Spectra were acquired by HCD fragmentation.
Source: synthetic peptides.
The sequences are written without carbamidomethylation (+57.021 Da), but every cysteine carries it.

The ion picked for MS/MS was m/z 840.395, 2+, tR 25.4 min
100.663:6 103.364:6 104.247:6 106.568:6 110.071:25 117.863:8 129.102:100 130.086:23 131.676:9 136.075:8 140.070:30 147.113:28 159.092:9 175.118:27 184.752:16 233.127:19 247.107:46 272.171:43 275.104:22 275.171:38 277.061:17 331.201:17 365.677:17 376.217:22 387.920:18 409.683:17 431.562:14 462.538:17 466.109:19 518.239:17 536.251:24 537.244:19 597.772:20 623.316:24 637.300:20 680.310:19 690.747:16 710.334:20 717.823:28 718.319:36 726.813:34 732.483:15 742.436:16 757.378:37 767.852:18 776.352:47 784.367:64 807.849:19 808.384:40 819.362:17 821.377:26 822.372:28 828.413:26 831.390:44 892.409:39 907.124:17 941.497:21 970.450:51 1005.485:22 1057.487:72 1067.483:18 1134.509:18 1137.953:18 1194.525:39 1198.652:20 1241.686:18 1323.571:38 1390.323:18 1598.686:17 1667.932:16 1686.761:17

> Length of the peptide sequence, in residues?
Residues: 14.

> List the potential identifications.
  KVEEHSWFTCTGAK [near certain]

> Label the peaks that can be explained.
129.102: y1-18, 1057.487: y9, 784.367: y7, 970.450: y8, 776.352: y13^2, 831.390: precursor-18^2, 1194.525: y10, 1323.571: y11, 275.171: y3, 726.813: y12^2, 147.113: y1, 110.071: imm. H, 536.251: y5, 623.316: b5, 130.086: y1-17, 376.217: y4, 637.300: y6, 710.334: b6, 597.772: y10^2, 518.239: y5-18, 159.092: imm. W

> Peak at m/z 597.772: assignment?
The signal at m/z 597.772 is annotated y10^2: the last 10 residues (HSWFTCTGAK), charge 2+.